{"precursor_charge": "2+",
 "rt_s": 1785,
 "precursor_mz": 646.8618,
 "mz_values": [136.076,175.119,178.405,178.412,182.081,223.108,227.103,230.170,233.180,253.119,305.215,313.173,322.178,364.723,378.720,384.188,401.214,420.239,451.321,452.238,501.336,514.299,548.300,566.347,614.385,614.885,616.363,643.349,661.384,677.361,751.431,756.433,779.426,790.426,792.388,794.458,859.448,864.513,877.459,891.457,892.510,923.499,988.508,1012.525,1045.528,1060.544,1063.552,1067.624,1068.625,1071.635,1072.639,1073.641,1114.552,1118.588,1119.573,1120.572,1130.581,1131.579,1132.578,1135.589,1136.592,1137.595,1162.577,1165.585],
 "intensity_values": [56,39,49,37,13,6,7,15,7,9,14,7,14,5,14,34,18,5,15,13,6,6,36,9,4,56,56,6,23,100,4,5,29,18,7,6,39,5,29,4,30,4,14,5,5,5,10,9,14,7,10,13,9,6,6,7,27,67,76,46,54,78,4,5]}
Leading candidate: (+304.21)-PVDYLPER, near certain
Modified residues: a TMTpro tag on the N-terminus
Chemical formula: C53[13C]7H94N12[15N]2O17
Monoisotopic mass: 1291.7097 Da
Bond coverage: 6 of 7
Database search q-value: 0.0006
Source protein: Prolyl 4-hydroxylase subunit alpha-2 (P4HA2, O15460)
Species: Homo sapiens
Precursor neutral mass: 1291.709 Da
Order not fixed by the main ion series: P6-E7
Identified fragments: Y immonium (136.076); y1 (175.119); tag ion (305.215); y3-NH3 (384.188); y3 (401.214); b2 (501.336); y4 (514.299); b3 (616.363); y5 (677.361); a4 (751.431); b4 (779.426); y6 (792.388); a5 (864.513); y7 (891.457); b5 (892.510)

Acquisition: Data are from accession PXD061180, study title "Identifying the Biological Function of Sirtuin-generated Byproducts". Source species: Homo sapiens. Sample details: strain: HCT116; material: cell lysate; extract: soluble fraction after 48-58 °C heat gradient; multiplexed treatments: water control, O-acetyl-ADP-ribose, ADP-ribose, nicotinamide, NAD, AMP (1 mM each). Enzymatic digestion was performed using trypsin. Run on Orbitrap Fusion Lumos, fragmented with HCD.